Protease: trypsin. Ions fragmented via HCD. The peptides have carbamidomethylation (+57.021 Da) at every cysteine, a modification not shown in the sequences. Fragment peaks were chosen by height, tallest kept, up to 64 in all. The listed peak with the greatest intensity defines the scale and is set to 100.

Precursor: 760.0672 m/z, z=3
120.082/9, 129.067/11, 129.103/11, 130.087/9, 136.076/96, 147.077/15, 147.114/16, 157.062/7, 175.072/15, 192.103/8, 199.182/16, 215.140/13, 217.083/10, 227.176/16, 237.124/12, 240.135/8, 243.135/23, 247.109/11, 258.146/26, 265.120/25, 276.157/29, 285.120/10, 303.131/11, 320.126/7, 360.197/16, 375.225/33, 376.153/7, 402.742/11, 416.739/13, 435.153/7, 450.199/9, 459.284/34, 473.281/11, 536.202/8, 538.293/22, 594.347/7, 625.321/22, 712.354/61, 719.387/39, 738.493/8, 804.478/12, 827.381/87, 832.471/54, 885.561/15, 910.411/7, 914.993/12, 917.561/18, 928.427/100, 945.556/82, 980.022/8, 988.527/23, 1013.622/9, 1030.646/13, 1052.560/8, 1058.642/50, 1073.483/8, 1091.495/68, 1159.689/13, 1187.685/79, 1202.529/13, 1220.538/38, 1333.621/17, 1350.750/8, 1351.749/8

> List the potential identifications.
GLAHAIRLLLEYTDSSYVEK
Match probability: 90%

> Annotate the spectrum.
m/z 129.103: y1-H2O
m/z 130.087: y1-NH3
m/z 136.076: imm Y
m/z 147.077: int. SS-CO
m/z 147.114: y1
m/z 157.062: int. SS-H2O
m/z 175.072: int. SS
m/z 199.182: int. LL-CO
m/z 215.140: int. LE-CO
m/z 217.083: int. TD
m/z 227.176: int. LL
m/z 237.124: int. YT-CO
m/z 243.135: int. LE
m/z 247.109: int. YT-H2O
m/z 258.146: y2-H2O
m/z 265.120: int. YT
m/z 276.157: y2
m/z 375.225: y3
m/z 538.293: y4
m/z 625.321: y5
m/z 712.354: y6
m/z 827.381: y7
m/z 910.411: y8-H2O
m/z 914.993: y15^2
m/z 928.427: y8
m/z 1073.483: y9-H2O
m/z 1091.495: y9
m/z 1202.529: y10-H2O
m/z 1220.538: y10
m/z 1333.621: y11

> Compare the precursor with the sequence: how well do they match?
The deviation from the calculated m/z of 760.0741 is -9.1 ppm.

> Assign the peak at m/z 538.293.
What appears at m/z 538.293 is y4, namely the last 4 residues (YVEK), charge 1+.